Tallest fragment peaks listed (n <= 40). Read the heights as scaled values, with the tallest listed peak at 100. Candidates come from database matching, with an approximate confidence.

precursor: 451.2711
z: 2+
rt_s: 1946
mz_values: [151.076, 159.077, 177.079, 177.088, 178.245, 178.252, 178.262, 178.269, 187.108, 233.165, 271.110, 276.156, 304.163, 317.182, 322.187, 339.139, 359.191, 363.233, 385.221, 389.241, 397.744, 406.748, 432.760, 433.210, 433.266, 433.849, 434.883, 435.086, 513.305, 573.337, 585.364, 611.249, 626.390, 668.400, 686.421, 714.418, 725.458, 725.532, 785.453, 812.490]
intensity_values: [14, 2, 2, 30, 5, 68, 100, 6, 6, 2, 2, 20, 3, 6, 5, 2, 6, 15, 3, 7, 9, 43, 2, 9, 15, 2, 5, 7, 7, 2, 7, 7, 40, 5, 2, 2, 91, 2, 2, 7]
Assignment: KSTPVIVSA
Confidence: high, 99%
Modified residues: none
Error: -0.4 ppm
Explained intensity: 52%
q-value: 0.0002
Taxon: Homo sapiens
Residues the ladder does not order: K1-T3, P4-V5
Marked peaks: {"b_7": 725.458, "b_8(2+)": 406.748, "b_6": 626.390, "y_2": 177.088, "y_3": 276.156, "b_7(2+)": 363.233, "b_8-H2O(2+)": 397.744, "b_5": 513.305, "b_8": 812.490, "y_6": 585.364, "y_4": 389.241, "b_3": 317.182, "internal-VS": 187.108, "y_7-H2O": 668.400, "y_2-H2O": 159.077}

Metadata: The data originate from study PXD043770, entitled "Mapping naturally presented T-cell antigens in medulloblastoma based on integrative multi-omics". Species of origin: Homo sapiens. Tissue lysed in CHAPS buffer; HLA-I (W6/32) and HLA-II (Tü39/L243) immunoaffinity purification, TFA elution, ultrafiltration; some ZipTip C18 desalted, others direct injection; label-free DDA on Orbitrap Fusion Lumos. Recorded for this sample: material: brain tumor tissue; clinical group: medulloblastoma; extract: HLA class I immunoprecipitation (W6/32). No protease was used to prepare these peptides. Which instrument and fragmentation? Orbitrap Fusion Lumos and CID.